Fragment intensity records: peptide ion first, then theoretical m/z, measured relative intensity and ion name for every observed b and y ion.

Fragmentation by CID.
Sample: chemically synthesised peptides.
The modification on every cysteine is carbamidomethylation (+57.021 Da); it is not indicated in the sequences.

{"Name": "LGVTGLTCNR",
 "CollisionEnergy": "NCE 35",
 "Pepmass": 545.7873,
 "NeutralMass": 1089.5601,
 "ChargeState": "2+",
 "peaks": [[175.119, 702, "y1"], [270.181, 1404, "b3"], [289.162, 702, "y2"], [371.229, 3157, "b4"], [411.200, 4211, "y7²⁺"], [428.250, 2456, "b5"], [449.193, 3508, "y3"], [460.735, 3860, "y8²⁺"], [489.245, 1228, "y9²⁺"], [550.240, 702, "y4"], [642.382, 2106, "b7"], [663.324, 3860, "y5"], [720.346, 10000, "y6"], [821.393, 9473, "y7"], [916.456, 877, "b9"], [920.462, 351, "y8"], [977.483, 1228, "y9"]]}

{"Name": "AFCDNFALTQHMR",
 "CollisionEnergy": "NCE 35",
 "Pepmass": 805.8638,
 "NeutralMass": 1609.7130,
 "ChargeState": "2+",
 "peaks": [[306.159, 1190, "y2"], [379.143, 476, "b3"], [393.208, 714, "y6²⁺"], [428.727, 238, "y7²⁺"], [443.218, 3096, "y3"], [494.170, 1190, "b4"], [502.261, 476, "y8²⁺"], [559.282, 2620, "y9²⁺"], [571.277, 3809, "y4"], [608.213, 1666, "b5"], [616.796, 1666, "y10²⁺"], [653.288, 476, "b11²⁺"], [672.325, 9287, "y5"], [696.811, 8569, "y11²⁺"], [755.282, 1904, "b6"], [770.345, 10000, "y12²⁺"], [785.409, 6665, "y6"], [826.319, 714, "b7"], [856.446, 7617, "y7"], [939.403, 1190, "b8"], [1003.514, 3333, "y8"], [1040.451, 476, "b9"], [1117.557, 2856, "y9"], [1168.509, 714, "b10"], [1232.584, 2142, "y10"], [1305.568, 952, "b11"], [1392.615, 1190, "y11"], [1436.609, 2380, "b12"]]}

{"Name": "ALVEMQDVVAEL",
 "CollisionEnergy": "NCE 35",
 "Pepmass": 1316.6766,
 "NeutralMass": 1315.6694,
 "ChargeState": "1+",
 "peaks": [[672.339, 500, "b6"], [773.404, 700, "y7"], [787.365, 1300, "b7"], [886.434, 4900, "b8"], [904.444, 200, "y8"], [985.502, 7700, "b9"], [1033.487, 100, "y9"], [1056.539, 5898, "b10"], [1132.555, 100, "y10"], [1185.582, 10000, "b11"]]}

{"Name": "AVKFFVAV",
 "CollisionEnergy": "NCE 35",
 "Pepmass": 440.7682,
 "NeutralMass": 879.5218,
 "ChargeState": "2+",
 "peaks": [[171.113, 2100, "b2"], [189.123, 3000, "y2"], [288.192, 800, "y3"], [299.208, 700, "b3"], [346.710, 100, "b6²⁺"], [382.229, 10000, "b7²⁺"], [405.250, 200, "y7²⁺"], [446.276, 200, "b4"], [582.329, 1500, "y5"], [593.345, 1500, "b5"], [692.413, 6201, "b6"], [710.424, 7202, "y6"], [763.450, 7900, "b7"]]}

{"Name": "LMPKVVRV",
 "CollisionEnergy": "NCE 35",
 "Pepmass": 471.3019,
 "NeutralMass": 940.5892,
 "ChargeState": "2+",
 "peaks": [[245.132, 400, "b2"], [300.713, 200, "y5²⁺"], [349.240, 10000, "y6²⁺"], [373.256, 900, "y3"], [412.762, 500, "b7²⁺"], [414.760, 500, "y7²⁺"], [600.419, 300, "y5"], [697.472, 2800, "y6"]]}